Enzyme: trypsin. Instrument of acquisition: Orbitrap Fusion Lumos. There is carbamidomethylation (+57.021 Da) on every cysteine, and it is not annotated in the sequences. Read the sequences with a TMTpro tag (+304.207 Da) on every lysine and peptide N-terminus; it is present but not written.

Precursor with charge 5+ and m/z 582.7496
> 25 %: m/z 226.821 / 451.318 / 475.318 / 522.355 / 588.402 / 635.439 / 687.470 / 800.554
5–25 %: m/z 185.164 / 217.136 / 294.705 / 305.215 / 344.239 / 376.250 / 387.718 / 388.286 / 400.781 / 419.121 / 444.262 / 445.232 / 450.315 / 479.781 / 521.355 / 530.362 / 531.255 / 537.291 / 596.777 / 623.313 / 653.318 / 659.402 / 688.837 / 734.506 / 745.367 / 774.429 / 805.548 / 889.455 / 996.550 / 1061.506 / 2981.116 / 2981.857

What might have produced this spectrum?
AVIVIMGDDPKEDLAVLAK [0.99]

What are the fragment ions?
305.215,tag ion
376.250,b1
419.121,MGDD internal
451.318,y1
475.318,b2
522.355,y2
530.362,PK internal
588.402,b3
635.439,y3
659.402,PKE internal
687.470,b4
734.506,y4
774.429,DPKE internal
800.554,b5
805.548,y5
996.550,b13++

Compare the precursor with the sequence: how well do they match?
Theoretical m/z = 582.7499, thus error = -0.4 ppm.

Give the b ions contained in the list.
b1, b2, b3, b4, b5 and b13.

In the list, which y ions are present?
y1, y2, y3, y4 and y5.